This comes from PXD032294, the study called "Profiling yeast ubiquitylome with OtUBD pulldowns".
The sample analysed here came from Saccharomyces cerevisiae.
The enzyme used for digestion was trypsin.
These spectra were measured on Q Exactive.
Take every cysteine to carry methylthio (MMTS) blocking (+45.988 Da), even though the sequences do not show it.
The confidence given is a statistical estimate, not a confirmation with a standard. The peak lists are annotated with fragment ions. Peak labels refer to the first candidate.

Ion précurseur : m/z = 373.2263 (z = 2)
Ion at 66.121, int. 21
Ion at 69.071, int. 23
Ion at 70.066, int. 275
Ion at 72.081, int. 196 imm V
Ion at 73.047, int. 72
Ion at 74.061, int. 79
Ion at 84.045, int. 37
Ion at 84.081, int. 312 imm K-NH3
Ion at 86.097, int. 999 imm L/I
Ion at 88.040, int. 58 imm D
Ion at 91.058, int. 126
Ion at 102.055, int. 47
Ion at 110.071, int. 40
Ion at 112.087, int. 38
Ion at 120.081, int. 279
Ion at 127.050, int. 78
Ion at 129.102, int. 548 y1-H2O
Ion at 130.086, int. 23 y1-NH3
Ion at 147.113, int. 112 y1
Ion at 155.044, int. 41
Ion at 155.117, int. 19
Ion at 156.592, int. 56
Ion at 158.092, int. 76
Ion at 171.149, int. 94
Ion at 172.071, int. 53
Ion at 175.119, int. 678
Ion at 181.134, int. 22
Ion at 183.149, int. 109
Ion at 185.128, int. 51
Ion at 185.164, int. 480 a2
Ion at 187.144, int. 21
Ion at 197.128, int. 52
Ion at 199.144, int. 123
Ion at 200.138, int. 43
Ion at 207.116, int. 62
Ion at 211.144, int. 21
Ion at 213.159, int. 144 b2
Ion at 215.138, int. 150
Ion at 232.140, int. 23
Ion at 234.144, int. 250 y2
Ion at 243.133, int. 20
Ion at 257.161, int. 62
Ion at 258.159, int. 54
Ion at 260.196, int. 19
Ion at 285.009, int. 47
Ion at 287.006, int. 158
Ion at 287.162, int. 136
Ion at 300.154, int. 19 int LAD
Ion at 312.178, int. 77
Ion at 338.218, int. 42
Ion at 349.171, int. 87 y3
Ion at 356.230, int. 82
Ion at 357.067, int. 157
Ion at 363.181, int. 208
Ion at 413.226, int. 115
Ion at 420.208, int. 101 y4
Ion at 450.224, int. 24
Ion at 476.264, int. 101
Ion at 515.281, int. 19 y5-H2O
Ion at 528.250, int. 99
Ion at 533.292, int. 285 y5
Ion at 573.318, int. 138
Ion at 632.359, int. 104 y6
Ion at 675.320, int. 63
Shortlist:
  IVLADSK (99%)
Modifications: none
Calculated monoisotopic mass: 744.4382 Da
Mass error: -0.1 ppm
Matched intensity: 46%
From protein: Pre-rRNA-processing protein PNO1 (PNO1, Q99216)
Species: Saccharomyces cerevisiae
Residues whose order the peaks leave open: none